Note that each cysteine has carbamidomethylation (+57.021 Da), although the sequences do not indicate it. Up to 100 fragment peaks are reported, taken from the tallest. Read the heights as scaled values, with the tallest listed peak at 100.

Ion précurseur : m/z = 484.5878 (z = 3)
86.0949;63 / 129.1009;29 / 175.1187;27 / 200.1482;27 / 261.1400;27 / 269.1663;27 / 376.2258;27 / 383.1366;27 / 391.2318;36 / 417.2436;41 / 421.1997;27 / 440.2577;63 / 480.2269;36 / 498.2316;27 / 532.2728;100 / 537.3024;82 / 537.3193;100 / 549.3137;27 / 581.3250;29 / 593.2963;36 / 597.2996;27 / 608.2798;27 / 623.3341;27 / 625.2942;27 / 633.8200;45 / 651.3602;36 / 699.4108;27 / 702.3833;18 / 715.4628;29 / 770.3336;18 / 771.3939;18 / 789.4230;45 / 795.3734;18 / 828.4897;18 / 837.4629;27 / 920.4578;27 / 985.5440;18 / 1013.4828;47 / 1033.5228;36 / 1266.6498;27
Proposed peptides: {"GVYVLMSGLDLER": "99%"}
Elemental formula: C64H106N16O20S; Precursor mass error: -5.1 ppm; Intensity explained: 30%; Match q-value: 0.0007; Source protein: Isovaleryl-CoA dehydrogenase, mitochondrial (IVD, P26440); Location: 275-287; Precursor neutral mass: 1450.742 Da; Residues whose order the peaks leave open: G1-V4, G8-L9, L11-E12
Fragment annotation: L/I immonium = 86.0949, a2 = 129.1009, y1 = 175.1187, int YVL = 376.2258, y3 = 417.2436, y4 = 532.2728, y6 = 702.3833, y7-18 = 771.3939, y7 = 789.4230, y8 = 920.4578, y9 = 1033.5228

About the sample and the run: The sample was sourced from Homo sapiens. Experimental condition: strain: 585A1 induced pluripotent stem cell line; material: cells. enzyme=trypsin. Acquisition was done on TripleTOF 5600.